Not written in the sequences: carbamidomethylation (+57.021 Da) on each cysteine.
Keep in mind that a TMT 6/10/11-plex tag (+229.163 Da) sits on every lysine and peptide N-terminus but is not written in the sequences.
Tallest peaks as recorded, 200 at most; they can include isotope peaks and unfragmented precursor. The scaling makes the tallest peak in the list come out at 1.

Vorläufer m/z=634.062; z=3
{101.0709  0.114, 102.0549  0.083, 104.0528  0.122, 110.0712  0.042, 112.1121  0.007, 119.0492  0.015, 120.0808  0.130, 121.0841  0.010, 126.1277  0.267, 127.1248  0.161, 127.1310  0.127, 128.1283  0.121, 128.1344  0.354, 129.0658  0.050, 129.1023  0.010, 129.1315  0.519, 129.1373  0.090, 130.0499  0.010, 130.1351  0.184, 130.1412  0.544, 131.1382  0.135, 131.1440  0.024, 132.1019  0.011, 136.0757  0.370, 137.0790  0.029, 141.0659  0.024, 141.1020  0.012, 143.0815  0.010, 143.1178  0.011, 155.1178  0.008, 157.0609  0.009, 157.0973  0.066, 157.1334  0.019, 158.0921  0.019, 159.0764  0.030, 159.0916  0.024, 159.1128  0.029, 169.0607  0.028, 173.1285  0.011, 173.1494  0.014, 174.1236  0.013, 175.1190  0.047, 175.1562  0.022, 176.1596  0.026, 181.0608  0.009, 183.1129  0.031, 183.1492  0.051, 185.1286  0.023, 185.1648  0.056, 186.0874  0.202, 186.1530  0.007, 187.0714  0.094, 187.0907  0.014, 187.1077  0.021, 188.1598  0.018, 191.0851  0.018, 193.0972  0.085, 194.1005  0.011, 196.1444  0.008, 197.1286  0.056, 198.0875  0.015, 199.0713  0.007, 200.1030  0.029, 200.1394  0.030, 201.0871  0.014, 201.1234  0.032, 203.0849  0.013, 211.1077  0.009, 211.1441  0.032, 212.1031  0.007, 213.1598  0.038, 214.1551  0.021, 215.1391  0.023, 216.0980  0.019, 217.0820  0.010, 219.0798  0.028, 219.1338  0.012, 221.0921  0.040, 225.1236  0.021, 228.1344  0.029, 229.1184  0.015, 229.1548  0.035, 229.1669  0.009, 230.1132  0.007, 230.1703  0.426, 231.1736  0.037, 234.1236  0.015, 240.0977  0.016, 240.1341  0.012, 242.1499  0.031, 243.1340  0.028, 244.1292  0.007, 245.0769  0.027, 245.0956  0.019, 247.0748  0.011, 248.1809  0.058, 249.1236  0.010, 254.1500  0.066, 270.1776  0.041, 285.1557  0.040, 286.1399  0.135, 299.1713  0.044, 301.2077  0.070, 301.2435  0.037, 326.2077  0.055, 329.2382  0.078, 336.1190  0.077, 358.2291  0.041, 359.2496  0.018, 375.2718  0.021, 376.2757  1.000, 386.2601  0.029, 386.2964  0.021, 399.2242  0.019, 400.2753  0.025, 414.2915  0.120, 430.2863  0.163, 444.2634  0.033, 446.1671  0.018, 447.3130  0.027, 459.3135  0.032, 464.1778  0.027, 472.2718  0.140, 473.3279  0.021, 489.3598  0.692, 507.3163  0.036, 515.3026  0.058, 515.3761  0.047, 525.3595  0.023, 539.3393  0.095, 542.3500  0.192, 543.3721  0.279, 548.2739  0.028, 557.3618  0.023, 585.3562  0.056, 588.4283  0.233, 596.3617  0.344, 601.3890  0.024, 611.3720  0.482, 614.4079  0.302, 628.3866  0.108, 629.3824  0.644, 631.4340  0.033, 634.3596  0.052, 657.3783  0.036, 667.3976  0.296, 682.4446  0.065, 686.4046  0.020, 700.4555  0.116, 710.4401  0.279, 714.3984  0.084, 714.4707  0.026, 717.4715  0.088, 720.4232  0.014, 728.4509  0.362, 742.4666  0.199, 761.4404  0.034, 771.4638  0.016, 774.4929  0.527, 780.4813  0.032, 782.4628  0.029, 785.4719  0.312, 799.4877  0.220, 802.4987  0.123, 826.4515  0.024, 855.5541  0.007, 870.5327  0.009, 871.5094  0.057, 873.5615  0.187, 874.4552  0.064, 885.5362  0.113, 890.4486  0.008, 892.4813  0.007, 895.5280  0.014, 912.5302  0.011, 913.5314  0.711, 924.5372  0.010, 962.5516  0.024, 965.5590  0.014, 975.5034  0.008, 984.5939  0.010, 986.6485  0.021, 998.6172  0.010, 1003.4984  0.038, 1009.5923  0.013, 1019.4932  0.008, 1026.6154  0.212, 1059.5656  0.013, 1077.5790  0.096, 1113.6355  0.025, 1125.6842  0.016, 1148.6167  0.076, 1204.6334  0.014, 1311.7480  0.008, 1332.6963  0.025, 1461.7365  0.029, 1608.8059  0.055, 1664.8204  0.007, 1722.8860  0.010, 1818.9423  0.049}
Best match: ALQSVGQIVGEVLK with an M+1 precursor (prob. 90%) / AINTLNGLRLQTK (prob. 5%)
Mods: only the fixed ones
Measured neutral mass: 1899.164 Da (M+1 peak)
Marked peaks, taking the likeliest candidate: y1+ +K (376.2757), y2+ +L (489.3598), y3+ +V (588.4283), y4+ +E (717.4715), y5+ +G (774.4929), y6+ +V (873.5615), y7+ +I (986.6485), b1+ +A (301.2077), b2+ +L (414.2915), b3+ +Q (542.3500), b4+ +S (629.3824), b5+ +V (728.4509), b6+ +G (785.4719), b7+ +Q (913.5314), b8+ +I (1026.6154), b9+ +V (1125.6842), b11+ +GE (1311.7480), y1-NH3+ (359.2496), y6-H2O+ (855.5541), b4-H2O+ (611.3720), b5-H2O+ (710.4401), b7-H2O+ (895.5280), b8-NH3+ (1009.5923), a2+ (386.2964), a4+ (601.3890), a5+ (700.4555), a7+ (885.5362), a8+ (998.6172), int VG-CO (129.1023), int VG (157.0973), int GQ-CO (158.0921), int GE-CO (159.0764), int SV-CO (159.1128), int GE-H2O (169.0607), int IV-CO (185.1648), int GQ (186.0874), int GE (187.0714), int SV (187.1077), int QS-H2O (198.0875), int EV-CO (201.1234), int EV-H2O (211.1077), int IV (213.1598), int LQ-CO (214.1551), int QS (216.0980), int EV (229.1184), int LQ (242.1499), int SVG (244.1292), int VGQ (285.1557), int VGE (286.1399), int GQI (299.1713), int IVGE (399.2242), imm Q (101.0709), imm E (102.0549), cleaved tag (230.1703), reporter ion (126.1277), reporter ion (127.1248), reporter ion (127.1310), reporter ion (128.1283), reporter ion (128.1344), reporter ion (129.1315), reporter ion (129.1373), reporter ion (130.1351), reporter ion (130.1412), reporter ion (131.1382), reporter ion (131.1440), int GQ 13C (187.0907), cleaved tag 13C (231.1736)

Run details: Sample: Homo sapiens. Sample details: material: esophageal biopsy; multiplexed: Barrett's esophagus, paired adjacent normal and non-Barrett's control biopsies. Protein digestion was performed with trypsin. Run on Q Exactive HF-X. These are deconvoluted peaks, so an ion of higher charge, the precursor included, can appear at its 1+ m/z.